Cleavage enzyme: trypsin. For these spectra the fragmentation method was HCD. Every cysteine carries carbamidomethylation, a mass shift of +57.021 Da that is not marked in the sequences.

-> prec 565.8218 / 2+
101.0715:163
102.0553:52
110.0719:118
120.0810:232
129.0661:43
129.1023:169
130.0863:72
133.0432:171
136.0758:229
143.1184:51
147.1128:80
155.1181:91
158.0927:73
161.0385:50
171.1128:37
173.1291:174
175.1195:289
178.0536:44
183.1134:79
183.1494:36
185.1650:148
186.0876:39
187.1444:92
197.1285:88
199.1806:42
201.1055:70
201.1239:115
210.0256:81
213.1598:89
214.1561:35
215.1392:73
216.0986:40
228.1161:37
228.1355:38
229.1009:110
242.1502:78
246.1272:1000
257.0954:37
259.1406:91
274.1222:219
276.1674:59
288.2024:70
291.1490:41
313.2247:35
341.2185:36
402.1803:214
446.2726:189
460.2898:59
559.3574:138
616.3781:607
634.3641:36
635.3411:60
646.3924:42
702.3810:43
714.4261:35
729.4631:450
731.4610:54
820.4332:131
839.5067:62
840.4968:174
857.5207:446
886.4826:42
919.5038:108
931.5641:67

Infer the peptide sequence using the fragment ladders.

At charge 2+, a precursor m/z of 565.8218 gives a neutral mass of 1129.629 Da.

y ladder as read from the C-terminus, with water plus a proton (19.018) as the base:
y1 175.1195: +156.1017 = R
y2 276.1674: +101.0479 = T
y4 446.2726: +170.1052 = a gap that could be A + V, or G + L/I
y5 559.3574: +113.0848 = L/I
y6 616.3781: +57.0207 = G
y7 729.4631: +113.0850 = L/I
y8 857.5207: +128.0576 = Q
What is left from the last y ion to MH+: 273.12 = a gap that could be C(+57.02) + L/I, or S + W

b series | from N-terminus | start H+ (1.007):
b2 274.1222: +273.1149 = a gap that could be C(+57.02) + L/I, or S + W
b3 402.1803: +128.0581 = Q

Together the steps give [273.1149 Da]QLGL[170.1052 Da]TR, with each open stretch written as its mass. Leu and Ile weigh the same, so both are written L.

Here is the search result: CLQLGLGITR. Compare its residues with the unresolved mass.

C(cam)L weighs 273.115, for the gap of 273.1149.
GI weighs 170.106, for the gap of 170.1052.
Whole peptide: calculated 1129.628 Da, measured 1129.629.

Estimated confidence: 0.99
Fragment ions: Q immonium (101.0715) | a1 (133.0432) | int LG-CO (143.1184) | y1-NH3 (158.0927) | int LG (171.1128) | y1 (175.1195) | int IT-CO (187.1444) | int IT-H2O (197.1285) | int LQ-CO (214.1561) | int IT (215.1392) | int GLG (228.1355) | int LQ (242.1502) | a2 (246.1272) | y2-NH3 (259.1406) | b2 (274.1222) | y2 (276.1674) | int LGLG (341.2185) | b3 (402.1803) | y4 (446.2726) | y5 (559.3574) | y6 (616.3781) | y7 (729.4631) | y8-H2O (839.5067) | y8-NH3 (840.4968) | y8 (857.5207)